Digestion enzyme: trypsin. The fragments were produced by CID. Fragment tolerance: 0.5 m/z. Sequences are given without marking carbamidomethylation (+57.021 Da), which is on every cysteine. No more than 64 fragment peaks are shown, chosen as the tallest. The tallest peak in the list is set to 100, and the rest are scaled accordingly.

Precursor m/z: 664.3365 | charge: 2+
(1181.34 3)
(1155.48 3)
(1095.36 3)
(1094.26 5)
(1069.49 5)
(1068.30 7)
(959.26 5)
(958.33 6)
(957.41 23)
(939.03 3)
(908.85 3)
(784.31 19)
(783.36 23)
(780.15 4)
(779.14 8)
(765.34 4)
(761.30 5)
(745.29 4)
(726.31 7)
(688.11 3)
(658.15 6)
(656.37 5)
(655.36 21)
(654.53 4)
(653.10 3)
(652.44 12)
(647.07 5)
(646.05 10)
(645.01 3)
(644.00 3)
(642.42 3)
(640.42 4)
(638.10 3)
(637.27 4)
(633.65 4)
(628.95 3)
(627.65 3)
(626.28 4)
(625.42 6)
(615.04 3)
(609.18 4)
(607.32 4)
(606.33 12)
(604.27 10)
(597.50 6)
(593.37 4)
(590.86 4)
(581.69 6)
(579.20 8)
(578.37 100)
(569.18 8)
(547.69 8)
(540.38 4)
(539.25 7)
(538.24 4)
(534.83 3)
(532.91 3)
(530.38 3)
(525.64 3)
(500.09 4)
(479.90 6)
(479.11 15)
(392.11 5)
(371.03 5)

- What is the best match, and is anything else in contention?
  RDVEGMGPPEIK
Confidence: firm

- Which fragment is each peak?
  479.11 = y9(2+), 539.25 = b5-H2O, 640.42 = y6, 655.36 = precursor-H2O(2+), 745.29 = b7, 957.41 = y9, 958.33 = y9 M+1

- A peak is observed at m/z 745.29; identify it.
  m/z 745.29 = b7; the first 7 residues (RDVEGMG), charge 1+.